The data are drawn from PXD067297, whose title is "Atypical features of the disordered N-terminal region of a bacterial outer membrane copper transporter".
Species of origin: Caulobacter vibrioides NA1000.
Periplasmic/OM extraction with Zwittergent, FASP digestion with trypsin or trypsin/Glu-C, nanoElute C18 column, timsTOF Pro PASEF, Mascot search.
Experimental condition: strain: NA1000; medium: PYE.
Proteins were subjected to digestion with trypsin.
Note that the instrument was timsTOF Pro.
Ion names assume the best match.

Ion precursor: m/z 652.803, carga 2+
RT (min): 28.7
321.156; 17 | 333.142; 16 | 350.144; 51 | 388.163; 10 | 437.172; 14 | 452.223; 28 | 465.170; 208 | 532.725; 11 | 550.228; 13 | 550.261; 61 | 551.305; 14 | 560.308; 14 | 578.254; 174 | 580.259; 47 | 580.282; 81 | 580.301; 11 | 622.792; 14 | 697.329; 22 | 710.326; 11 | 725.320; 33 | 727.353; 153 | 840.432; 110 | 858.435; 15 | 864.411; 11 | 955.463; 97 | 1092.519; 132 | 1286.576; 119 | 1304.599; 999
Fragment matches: 452.223 is y_3, 580.282 is y_4, 727.353 is y_5, 840.432 is y_6, 955.463 is y_7, 1092.519 is y_8, 350.144 is b_3, 465.170 is b_4, 578.254 is b_5, 725.320 is b_6, 321.156 is y_2-NH3, 710.326 is y_5-NH3, 550.261 is a_5, 697.329 is a_6, 1304.599 is parent
ID: (pyro)-QTHDIFQNYR
P(correct): 99%
Lower-ranked matches: none in contention
Mods: cyclisation to pyroglutamate on the N-terminus
Formula: C58H81N17O18
Monoisotopic mass: 1303.5945 Da
Explained intensity: 88%
Cleavages seen: 6 of 9
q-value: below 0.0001
From protein: TonB-dependent receptor (CCNA_03227, A0A0H3CB54)
Measured neutral mass: 1303.591 Da
Stretches of unproven order: Q1-T2, N8-R10